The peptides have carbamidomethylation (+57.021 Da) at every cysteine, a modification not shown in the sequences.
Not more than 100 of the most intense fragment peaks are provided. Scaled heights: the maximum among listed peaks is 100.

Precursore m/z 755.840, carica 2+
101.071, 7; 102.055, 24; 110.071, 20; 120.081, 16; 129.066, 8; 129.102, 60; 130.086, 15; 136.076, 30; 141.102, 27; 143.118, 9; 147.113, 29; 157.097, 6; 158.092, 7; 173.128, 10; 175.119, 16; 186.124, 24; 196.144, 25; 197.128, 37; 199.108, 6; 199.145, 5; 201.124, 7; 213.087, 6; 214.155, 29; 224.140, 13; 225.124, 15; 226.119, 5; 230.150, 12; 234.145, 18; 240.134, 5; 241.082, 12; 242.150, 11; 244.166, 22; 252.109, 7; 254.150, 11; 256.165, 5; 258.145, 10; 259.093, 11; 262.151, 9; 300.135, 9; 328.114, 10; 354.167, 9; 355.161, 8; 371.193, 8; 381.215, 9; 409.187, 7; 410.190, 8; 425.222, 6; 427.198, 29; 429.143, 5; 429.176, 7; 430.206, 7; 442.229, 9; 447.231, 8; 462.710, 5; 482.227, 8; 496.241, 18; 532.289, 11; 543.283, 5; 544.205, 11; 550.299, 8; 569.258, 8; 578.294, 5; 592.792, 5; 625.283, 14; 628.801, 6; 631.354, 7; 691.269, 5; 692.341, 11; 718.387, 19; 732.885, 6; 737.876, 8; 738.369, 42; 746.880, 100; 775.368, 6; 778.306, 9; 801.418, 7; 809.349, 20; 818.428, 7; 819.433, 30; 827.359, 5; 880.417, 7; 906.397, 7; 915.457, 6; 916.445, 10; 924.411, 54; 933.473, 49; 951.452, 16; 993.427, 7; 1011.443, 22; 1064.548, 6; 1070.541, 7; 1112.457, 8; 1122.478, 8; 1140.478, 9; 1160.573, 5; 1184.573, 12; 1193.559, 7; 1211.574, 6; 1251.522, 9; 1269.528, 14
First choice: QLEESPW[Oxidation]EDFSK
Conf.: 99%
Explained intensity: 37% | Bond coverage: 10 of 11 | Observed mass: 1509.665 Da
Peak assignments: a1 = 101.071, immonium E = 102.055, immonium F = 120.081, y1-H2O = 129.102, y1-NH3 = 130.086, y1 = 147.113, a2 = 214.155, b2-H2O = 224.140, b2-NH3 = 225.124, y2 = 234.145, b2 = 242.150, b3-NH3 = 354.167, b3 = 371.193, y3 = 381.215, internal PW[Oxidation]E = 429.176, y7 2+ = 462.710, b4-H2O = 482.227, y4 = 496.241, internal PW[Oxidation]ED = 544.205, b5-H2O = 569.258, y5 = 625.283, internal PW[Oxidation]EDF = 691.269, internal PW[Oxidation]EDFS = 778.306, y6-H2O = 809.349, y6 = 827.359, y7-H2O = 906.397, y7 = 924.411, y8-H2O = 993.427, y8 = 1011.443, b9-H2O = 1112.457, y9-H2O = 1122.478, y9 = 1140.478, y10-H2O = 1251.522, y10 = 1269.528

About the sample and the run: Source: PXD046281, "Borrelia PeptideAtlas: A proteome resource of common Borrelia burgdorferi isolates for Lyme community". The sample analysed here came from Borreliella burgdorferi. Recorded for this sample: run type: fraction series; strain: B31-5A4; extract: total proteome, high pH reversed-phase fractionation; fraction: fraction 8.